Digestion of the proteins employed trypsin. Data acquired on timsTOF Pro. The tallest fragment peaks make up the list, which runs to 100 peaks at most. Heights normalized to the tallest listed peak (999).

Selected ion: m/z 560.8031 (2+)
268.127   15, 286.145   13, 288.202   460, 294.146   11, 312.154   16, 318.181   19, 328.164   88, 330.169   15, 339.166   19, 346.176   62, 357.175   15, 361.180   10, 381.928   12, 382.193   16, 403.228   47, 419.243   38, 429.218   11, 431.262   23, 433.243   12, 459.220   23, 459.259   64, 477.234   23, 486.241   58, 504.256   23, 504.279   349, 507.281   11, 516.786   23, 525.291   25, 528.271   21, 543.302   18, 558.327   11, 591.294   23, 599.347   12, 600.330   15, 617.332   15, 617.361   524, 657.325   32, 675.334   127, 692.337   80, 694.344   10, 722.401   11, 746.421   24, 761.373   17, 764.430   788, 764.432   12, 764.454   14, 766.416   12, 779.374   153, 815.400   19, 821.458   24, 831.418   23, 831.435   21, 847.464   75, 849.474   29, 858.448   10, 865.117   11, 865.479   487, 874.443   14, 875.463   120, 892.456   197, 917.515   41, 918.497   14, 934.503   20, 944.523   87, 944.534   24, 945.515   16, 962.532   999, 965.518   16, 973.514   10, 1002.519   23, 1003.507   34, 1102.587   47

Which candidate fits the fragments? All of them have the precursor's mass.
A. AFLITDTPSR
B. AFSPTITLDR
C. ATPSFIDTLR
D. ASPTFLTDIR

D

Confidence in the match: 0.99
Peaks accounted for: y2 (288.202), internal-LTD-18 (312.154), internal-PTF-18 (328.164), internal-LTD (330.169), b4-18 (339.166), internal-PTF (346.176), b4 (357.175), y3 (403.228), y7^2 (433.243), internal-PTFL (459.259), internal-FLTD (477.234), b5-18 (486.241), y4 (504.279), y9^2 (525.291), y5-18 (599.347), y5-17 (600.330), b6 (617.332), y5 (617.361), internal-PTFLTD (675.334), y6-18 (746.421), y6 (764.430), b8-18 (815.400), y7-18 (847.464), y7 (865.479), y8-18 (944.523), y8-17 (945.515), y8 (962.532)